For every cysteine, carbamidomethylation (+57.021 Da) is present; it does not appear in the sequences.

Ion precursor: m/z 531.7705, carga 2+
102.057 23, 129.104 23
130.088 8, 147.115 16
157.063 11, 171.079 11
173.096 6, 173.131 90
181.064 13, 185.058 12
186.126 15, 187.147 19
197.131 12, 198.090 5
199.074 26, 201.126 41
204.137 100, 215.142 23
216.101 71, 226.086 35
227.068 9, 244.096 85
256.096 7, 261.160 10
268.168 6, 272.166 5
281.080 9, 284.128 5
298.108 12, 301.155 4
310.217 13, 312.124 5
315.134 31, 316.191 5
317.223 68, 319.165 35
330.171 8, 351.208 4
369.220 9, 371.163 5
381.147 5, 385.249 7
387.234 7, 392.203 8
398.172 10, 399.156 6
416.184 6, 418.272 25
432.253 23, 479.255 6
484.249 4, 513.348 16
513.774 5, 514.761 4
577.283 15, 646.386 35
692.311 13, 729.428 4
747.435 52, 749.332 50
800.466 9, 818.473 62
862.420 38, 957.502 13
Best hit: SIIGDGGAMGGK 90%
Formula: C43H75N13O16S
Precursor error: +8.4 ppm
Share of listed intensity explained: 34%
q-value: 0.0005
Measured neutral mass: 1061.526 Da
Peak labels:
129.104 y1-H2O
130.088 y1-NH3
147.115 y1
173.131 a2
186.126 y2-H2O
201.126 b2
204.137 y2
261.160 y3
392.203 y4
479.255 y11-H2O^2
577.283 y7
692.311 y8
749.332 y9
862.420 y10
957.502 y11-H2O
Another precursor seems to contribute: NEATITLDGK, charge 2, m/z 531.28; its peaks: b2 244.096, b3 315.134, y3 319.165, b4 416.184, y4 432.253, y6 646.386, y7 747.435, y8 818.473

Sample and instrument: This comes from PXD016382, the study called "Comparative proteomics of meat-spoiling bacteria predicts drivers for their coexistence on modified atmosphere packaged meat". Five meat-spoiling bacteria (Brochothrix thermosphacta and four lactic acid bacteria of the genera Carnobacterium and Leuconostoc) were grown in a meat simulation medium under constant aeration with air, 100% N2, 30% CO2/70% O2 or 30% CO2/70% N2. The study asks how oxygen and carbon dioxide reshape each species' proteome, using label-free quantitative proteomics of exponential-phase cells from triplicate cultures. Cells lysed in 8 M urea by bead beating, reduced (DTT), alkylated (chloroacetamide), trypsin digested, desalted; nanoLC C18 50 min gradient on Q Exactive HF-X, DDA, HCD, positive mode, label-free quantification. Conditions of this sample: material: bacterial cells; medium: meat simulation medium; time: exponential growth phase. Digestion was done with trypsin. Instrument = Q Exactive HF-X; fragmentation = HCD.